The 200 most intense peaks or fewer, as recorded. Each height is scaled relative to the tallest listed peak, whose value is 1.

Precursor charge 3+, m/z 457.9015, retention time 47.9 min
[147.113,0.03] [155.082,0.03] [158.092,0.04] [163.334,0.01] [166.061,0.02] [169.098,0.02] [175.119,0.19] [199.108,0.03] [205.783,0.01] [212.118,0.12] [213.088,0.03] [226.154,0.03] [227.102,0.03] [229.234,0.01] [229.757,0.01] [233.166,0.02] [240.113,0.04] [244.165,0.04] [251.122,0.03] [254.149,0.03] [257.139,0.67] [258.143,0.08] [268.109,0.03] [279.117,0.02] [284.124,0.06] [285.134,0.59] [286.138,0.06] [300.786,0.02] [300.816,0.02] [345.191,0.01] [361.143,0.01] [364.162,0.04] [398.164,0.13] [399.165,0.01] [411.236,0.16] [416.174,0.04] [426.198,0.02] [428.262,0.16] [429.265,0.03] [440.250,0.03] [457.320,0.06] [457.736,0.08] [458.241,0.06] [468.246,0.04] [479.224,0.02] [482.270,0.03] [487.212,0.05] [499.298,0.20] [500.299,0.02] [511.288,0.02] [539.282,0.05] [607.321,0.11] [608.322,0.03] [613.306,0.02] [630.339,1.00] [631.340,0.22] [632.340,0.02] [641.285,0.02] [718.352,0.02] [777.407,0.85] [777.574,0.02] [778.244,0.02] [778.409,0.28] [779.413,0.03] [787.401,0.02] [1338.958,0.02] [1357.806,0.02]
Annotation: [(147.113, "y1"), (169.098, "b2"), (226.154, "y2-H2O"), (244.165, "y2"), (284.124, "b3"), (440.250, "a5"), (468.246, "b5"), (511.288, "a6"), (539.282, "b6"), (607.321, "y5"), (608.322, "y5+i"), (718.352, "y6-H2O")]
Peptide: APN[+0.9840]ALAPEPEHPK
ID confidence: 85%
Alternative assignments: something else 15%
Theoretical neutral mass: 1370.6830 Da | Precursor mass error: -0.3 ppm | Explained intensity: 8% | Backbone bonds with an ion: 7 of 12 | Source protein: Adenylate kinase 2, mitochondrial (Ak2, A6ISG8) | Residues: 2-14 | Protein's organism: Rattus norvegicus | Residues whose order the peaks leave open: A1-P2, A4-L5, P7-E8, P9-H11

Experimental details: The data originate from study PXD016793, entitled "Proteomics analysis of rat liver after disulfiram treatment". Sample source (organism): Rattus norvegicus. Sample conditions: strain: Sprague-Dawley; material: liver; treatment: disulfiram; dose: 100 mg/kg body weight; medium: standard diet; time: 12 weeks. Proteolytic enzyme: trypsin. Tandem mass spectra were obtained on Q Exactive by means of HCD fragmentation.